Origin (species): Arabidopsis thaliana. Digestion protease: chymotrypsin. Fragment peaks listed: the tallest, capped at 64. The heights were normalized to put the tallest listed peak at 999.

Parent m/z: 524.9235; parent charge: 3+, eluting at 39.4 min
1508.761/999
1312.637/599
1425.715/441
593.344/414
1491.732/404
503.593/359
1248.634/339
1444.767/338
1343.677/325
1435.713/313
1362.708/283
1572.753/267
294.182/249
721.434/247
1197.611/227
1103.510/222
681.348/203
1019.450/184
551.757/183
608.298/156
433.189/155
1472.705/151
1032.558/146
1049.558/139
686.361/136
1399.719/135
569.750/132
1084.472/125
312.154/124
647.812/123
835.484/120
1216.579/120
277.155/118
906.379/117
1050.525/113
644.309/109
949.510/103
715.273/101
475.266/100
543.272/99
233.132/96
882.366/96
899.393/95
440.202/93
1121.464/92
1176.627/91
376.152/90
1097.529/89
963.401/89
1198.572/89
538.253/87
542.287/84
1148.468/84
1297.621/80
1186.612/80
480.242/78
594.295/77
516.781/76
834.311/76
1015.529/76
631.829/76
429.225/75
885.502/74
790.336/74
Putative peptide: M(+15.99)LDM(+15.99)TNNKWIKF (very high)
PTMs: oxidation on M1 and oxidation on M4; Calculated mass: 1571.7476 Da; Precursor error: +0.7 ppm; Order taken from the database: M4-T5, W9-I10, K11-F12
Fragment ions: 294.182: y2 +KF; 593.344: y4 +WI; 721.434: y5 +K; 835.484: y6 +N; 949.510: y7 +N; 475.266: y7++; 1197.611: y9 +M(+15.99)T; 1312.637: y10 +D; 1425.715: y11 +L; 376.152: b3 +M(+15.99)LD; 277.155: y2-NH3; 1032.558: y8-H2O; 516.781: y8-H2O++; 1248.634: y10-CH4SO; 647.812: y10-H2O++; 312.154: b3-CH4SO; 834.311: b7-H2O; 963.401: b8-NH3; 1148.468: b9-H2O; 1343.677: b11-CH4SO; 233.132: a2; 503.593: p-CH4SO+++; 1572.753: p; 429.225: NKW internal